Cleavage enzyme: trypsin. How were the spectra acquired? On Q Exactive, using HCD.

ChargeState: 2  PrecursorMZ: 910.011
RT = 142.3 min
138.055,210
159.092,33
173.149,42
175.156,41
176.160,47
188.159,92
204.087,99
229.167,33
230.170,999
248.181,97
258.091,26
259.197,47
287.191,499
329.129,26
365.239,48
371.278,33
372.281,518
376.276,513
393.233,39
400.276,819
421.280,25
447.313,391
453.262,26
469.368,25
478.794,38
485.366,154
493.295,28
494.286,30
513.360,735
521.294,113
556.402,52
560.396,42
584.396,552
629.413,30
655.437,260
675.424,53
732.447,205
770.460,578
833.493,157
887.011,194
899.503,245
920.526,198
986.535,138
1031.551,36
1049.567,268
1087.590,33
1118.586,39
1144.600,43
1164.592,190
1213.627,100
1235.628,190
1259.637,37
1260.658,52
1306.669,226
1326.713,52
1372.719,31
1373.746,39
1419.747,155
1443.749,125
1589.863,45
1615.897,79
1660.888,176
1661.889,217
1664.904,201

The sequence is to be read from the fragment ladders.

Since the precursor at m/z 910.011 has charge 2+, its neutral mass is 1818.007 Da.

Start at 19.018 (water plus a proton) and follow the y series from the C-terminus:
y1 376.276: +357.258 = K(+229.16)
y2 447.313: +71.037 = A
y3 560.396: +113.083 = L/I
y4 675.424: +115.028 = maybe D
y5 732.447: +57.023 = G
y6 833.493: +101.046 = T
y7 920.526: +87.033 = S
y8 1049.567: +129.041 = E
y9 1164.592: +115.025 = D
y10 1235.628: +71.036 = A
y11 1306.669: +71.041 = A
y12 1419.747: +113.078 = L/I
What is left from the last y ion to MH+: 399.27 = perhaps A + V, or G + L/I, after taking off the terminal +229.16 (order unknown)

Beginning at a proton (1.007), read the b ions from the N-terminus:
b1 287.191: +286.184 = G with the terminal +229.16
b2 400.276: +113.085 = L/I
b3 513.360: +113.084 = L/I
b4 584.396: +71.036 = A
b5 655.437: +71.041 = A
b6 770.460: +115.023 = D
b7 899.503: +129.043 = E
b8 986.535: +87.032 = S
b9 1087.590: +101.055 = T
b10 1144.600: +57.010 = G
b11 1259.637: +115.037 = maybe D
b12 1372.719: +113.082 = L/I
b13 1443.749: +71.030 = A
From the final b ion to the whole peptide (MH+ minus water): 357.26 = K(+229.16)

These singly charged ions give only part of the sequence: [TMT6plex]-GLLAADESTG{115.037}LAK[TMT6plex]. L = Leu or Ile.

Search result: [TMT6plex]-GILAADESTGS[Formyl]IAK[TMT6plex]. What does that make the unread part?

115.037 = S[Formyl] (calculated 115.027)
The peptide's calculated mass is 1818.014 Da.

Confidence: fairly confident
Annotated peaks:
- whole tag, 230.170
- a1, 259.197
- b1, 287.191
- a2, 372.281
- y1, 376.276
- b2, 400.276
- y2, 447.313
- a3, 485.366
- b3, 513.360
- a4, 556.402
- y3, 560.396
- b4, 584.396
- b5, 655.437
- y4, 675.424
- y5, 732.447
- b6, 770.460
- y6, 833.493
- b7, 899.503
- y7, 920.526
- b8, 986.535
- y8-H2O, 1031.551
- y8, 1049.567
- b9, 1087.590
- b10, 1144.600
- y9, 1164.592
- y10, 1235.628
- b11, 1259.637
- y11, 1306.669
- b12, 1372.719
- y12, 1419.747
- b13, 1443.749